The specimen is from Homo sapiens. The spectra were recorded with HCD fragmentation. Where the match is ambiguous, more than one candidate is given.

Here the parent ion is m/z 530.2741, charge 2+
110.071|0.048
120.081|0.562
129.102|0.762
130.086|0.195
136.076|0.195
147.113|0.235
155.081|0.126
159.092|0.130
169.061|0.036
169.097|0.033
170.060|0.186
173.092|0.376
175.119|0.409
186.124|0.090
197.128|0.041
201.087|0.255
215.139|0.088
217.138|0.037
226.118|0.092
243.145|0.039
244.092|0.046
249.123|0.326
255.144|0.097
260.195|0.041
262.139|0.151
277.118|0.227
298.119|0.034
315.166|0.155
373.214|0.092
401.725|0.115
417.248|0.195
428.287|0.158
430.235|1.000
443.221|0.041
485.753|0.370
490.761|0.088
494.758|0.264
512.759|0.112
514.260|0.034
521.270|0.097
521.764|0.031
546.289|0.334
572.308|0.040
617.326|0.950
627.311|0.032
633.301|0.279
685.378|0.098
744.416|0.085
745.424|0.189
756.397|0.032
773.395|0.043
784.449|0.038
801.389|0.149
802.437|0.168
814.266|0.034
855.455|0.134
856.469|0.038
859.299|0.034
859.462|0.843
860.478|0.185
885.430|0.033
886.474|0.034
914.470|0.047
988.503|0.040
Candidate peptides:
1. AEGGKAELER (prob. 99%)
Mods: none | Molecular formula: C43H74N14O17 | Calculated mass: 1058.5356 Da | Bond coverage: 9 of 9 | Protein: Hsp90 co-chaperone Cdc37 (CDC37, Q16543) | Species: Homo sapiens | Order taken from the database: none
What each peak is:
110.071|0.048 (none)
120.081|0.562 (none)
129.102|0.762 (none)
130.086|0.195 (none)
136.076|0.195 (none)
147.113|0.235 (none)
155.081|0.126 (none)
159.092|0.130 (none)
169.061|0.036 (none)
169.097|0.033 (none)
170.060|0.186 (none)
173.092|0.376 (a2)
175.119|0.409 (y1)
186.124|0.090 (int. GK)
197.128|0.041 (none)
201.087|0.255 (b2)
215.139|0.088 (none)
217.138|0.037 (none)
226.118|0.092 (none)
243.145|0.039 (int. GGK)
244.092|0.046 (int. EGG)
249.123|0.326 (b6-NH3++)
255.144|0.097 (none)
260.195|0.041 (none)
262.139|0.151 (none)
277.118|0.227 (none)
298.119|0.034 (none)
315.166|0.155 (none)
373.214|0.092 (y6++)
401.725|0.115 (y7++)
417.248|0.195 (y3)
428.287|0.158 (none)
430.235|1.000 (y8++)
443.221|0.041 (b5)
485.753|0.370 (y9-H2O++)
490.761|0.088 (none)
494.758|0.264 (y9++)
512.759|0.112 (none)
514.260|0.034 (b6)
521.270|0.097 (precursor-H2O++)
521.764|0.031 (precursor-NH3++)
546.289|0.334 (y4)
572.308|0.040 (none)
617.326|0.950 (y5)
627.311|0.032 (none)
633.301|0.279 (none)
685.378|0.098 (none)
744.416|0.085 (none)
745.424|0.189 (y6)
756.397|0.032 (b8)
773.395|0.043 (none)
784.449|0.038 (none)
801.389|0.149 (none)
802.437|0.168 (y7)
814.266|0.034 (none)
855.455|0.134 (none)
856.469|0.038 (none)
859.299|0.034 (none)
859.462|0.843 (y8)
860.478|0.185 (none)
885.430|0.033 (b9)
886.474|0.034 (none)
914.470|0.047 (none)
988.503|0.040 (y9)